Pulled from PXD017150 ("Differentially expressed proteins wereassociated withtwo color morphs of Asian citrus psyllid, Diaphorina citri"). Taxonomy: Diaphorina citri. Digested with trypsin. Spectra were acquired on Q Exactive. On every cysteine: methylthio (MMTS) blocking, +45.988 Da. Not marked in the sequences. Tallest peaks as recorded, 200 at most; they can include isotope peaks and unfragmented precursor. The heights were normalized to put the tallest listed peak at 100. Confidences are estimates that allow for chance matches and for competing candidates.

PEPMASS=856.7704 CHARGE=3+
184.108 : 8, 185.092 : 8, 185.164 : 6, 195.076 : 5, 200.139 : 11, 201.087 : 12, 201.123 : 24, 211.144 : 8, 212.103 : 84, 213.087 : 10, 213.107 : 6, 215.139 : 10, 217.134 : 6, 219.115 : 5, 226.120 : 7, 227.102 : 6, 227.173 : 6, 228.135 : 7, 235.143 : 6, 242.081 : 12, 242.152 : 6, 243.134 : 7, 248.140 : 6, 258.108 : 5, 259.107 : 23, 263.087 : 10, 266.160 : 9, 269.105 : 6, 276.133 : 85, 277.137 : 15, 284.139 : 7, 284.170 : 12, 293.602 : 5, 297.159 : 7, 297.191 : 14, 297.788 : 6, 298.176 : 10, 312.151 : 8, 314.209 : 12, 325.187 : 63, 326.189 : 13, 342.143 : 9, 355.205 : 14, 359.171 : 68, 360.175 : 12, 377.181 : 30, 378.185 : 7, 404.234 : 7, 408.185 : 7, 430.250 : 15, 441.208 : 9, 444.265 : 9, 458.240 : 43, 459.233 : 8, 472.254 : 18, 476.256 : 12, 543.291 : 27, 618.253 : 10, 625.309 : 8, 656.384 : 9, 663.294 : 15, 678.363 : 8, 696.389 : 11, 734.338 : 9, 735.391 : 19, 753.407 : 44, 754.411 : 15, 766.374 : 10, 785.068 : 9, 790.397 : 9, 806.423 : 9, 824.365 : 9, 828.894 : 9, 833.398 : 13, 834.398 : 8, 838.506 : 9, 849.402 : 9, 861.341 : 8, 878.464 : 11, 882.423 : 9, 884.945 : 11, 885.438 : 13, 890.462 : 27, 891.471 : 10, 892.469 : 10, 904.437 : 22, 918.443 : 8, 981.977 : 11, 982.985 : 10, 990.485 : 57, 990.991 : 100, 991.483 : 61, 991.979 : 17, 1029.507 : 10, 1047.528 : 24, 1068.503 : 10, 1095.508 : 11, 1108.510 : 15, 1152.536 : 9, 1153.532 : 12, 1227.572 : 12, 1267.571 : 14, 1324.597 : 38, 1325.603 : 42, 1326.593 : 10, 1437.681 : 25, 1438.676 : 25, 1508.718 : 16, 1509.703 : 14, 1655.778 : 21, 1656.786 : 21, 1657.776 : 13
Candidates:
1. FQTVIPNIFAIGDCIHGPMLAHK [99%]
Mods: only the fixed ones; Molecular formula: C117H182N30O29S3; Backbone bonds with an ion: 16 of 22; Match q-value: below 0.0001; Organism: Diaphorina citri
Peak assignments:
248.140	a2
259.107	b2-NH3
266.160	y2-H2O
276.133	b2
277.137	b2 M+1
284.170	y2
314.209	int TVI
325.187	int IPN
326.189	int IPN M+1
355.205	y3
359.171	b3-H2O
360.175	b3-H2O M+1
377.181	b3
378.185	b3 M+1
458.240	b4-H2O
472.254	int PNIF
476.256	b4
543.291	int PNIFA
696.389	y6
753.407	y7
754.411	y7 M+1
884.945	y16 2+
890.462	y8
891.471	y8 M+1
892.469	y8 M+2
981.977	y18-NH3 2+
990.485	y18 2+
990.991	y18 2+ M+1
1152.536	y10
1153.532	y10 M+1
1267.571	y11
1324.597	y12
1325.603	y12 M+1
1437.681	y13
1438.676	y13 M+1
1508.718	y14
1655.778	y15
1656.786	y15 M+1
1657.776	y15 M+2